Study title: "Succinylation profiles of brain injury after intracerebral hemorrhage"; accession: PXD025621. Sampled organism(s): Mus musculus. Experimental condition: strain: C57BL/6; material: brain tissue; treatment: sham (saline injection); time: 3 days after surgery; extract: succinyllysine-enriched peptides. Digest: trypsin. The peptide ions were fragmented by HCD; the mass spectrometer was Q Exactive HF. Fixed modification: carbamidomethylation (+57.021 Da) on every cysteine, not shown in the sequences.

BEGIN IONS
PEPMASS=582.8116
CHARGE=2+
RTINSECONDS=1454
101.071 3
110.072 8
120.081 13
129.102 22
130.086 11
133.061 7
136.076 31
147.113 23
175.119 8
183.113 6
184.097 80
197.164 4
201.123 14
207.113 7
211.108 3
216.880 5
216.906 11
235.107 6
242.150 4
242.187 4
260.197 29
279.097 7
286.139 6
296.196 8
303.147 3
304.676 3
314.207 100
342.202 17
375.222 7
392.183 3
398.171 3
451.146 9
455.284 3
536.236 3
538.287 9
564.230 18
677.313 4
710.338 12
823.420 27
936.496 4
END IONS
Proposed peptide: K(succ)ILGDYDIK
Estimated probability: 99%
Modified residues: succinylation on K1 | Molecular formula: C53H85N11O18 | Matched intensity: 62% | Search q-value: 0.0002 | From protein: Synapsin-2 (Syn2, Q64332) | Protein positions: 135-143 | Stretches of unproven order: G4-D5
What each peak is: 129.102 -> y1-H2O, 130.086 -> y1-NH3, 136.076 -> imm(Y), 147.113 -> y1, 201.123 -> a1, 242.187 -> y2-H2O, 260.197 -> y2, 279.097 -> DY internal, 286.139 -> LGD internal, 314.207 -> a2, 342.202 -> b2, 375.222 -> y3, 392.183 -> YDI internal, 451.146 -> GDYD internal, 455.284 -> b3, 538.287 -> y4, 710.338 -> y6, 823.420 -> y7, 936.496 -> y8